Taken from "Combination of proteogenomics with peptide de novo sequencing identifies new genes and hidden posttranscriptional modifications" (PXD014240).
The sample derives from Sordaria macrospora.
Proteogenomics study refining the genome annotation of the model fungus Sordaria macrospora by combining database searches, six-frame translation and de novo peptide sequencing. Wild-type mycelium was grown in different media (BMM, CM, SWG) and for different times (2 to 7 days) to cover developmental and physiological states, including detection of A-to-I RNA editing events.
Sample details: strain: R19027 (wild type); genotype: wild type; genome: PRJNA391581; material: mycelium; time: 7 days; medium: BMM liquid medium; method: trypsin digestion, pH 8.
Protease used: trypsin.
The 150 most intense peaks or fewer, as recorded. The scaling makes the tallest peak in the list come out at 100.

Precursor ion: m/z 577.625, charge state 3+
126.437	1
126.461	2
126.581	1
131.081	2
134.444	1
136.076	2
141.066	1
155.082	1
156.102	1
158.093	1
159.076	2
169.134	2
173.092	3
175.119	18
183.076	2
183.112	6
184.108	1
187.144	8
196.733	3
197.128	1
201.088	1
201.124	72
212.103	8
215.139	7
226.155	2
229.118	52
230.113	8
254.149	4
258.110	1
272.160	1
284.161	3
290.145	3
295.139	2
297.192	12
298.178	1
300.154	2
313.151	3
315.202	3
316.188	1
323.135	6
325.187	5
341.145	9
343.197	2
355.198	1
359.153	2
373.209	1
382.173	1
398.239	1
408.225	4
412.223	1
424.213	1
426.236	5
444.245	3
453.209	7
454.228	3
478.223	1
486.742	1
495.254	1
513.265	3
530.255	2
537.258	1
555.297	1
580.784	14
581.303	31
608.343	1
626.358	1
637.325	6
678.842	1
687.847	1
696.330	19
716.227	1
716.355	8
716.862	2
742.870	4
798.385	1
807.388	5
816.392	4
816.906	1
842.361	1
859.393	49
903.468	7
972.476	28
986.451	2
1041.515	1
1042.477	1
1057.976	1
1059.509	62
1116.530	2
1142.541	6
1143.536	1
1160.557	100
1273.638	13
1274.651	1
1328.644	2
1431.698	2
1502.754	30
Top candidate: VEAGTITSLYDKYDR (99%)
Modified residues: none
Elemental formula: C76H119N19O27
Calculated monoisotopic mass: 1729.8523 Da
Share of listed intensity explained: 84%
Bond coverage: 14 of 14
Order taken from the database: none
Peak annotations: 175.119 y1 +R, 290.145 y2 +D, 453.209 y3 +Y, 581.303 y4 +K, 696.330 y5 +D, 859.393 y6 +Y, 972.476 y7 +L, 486.742 y7²⁺, 1059.509 y8 +S, 530.255 y8²⁺, 1160.557 y9 +T, 580.784 y9²⁺, 1273.638 y10 +I, 637.325 y10²⁺, 687.847 y11²⁺ +T, 1431.698 y12 +G, 716.355 y12²⁺, 1502.754 y13 +A, 816.392 y14²⁺ +E, 229.118 b2 +VE, 300.154 b3 +A, 158.093 y1-NH3, 842.361 y6-NH3, 1042.477 y8-NH3, 1142.541 y9-H2O, 678.842 y11-H2O²⁺, 742.870 y13-H2O²⁺, 807.388 y14-H2O²⁺, 201.124 a2, 272.160 a3, 131.081 internal GT-CO, 141.066 internal GT-H2O, 159.076 internal GT, 173.092 internal EA-CO, 183.076 internal EA-H2O, 187.144 internal TI-CO, 197.128 internal TI-H2O, 201.088 internal EA, 212.103 internal AGT-H2O, 215.139 internal TI, 230.113 internal AGT, 258.110 internal EAG, 298.178 internal TIT-H2O, 316.188 internal TIT, 343.197 internal AGTI, 359.153 internal EAGT, 373.209 internal GTIT, 136.076 Y immonium, 716.862 y12²⁺ M+1, 1143.536 y9-H2O M+1, 1274.651 y10 M+1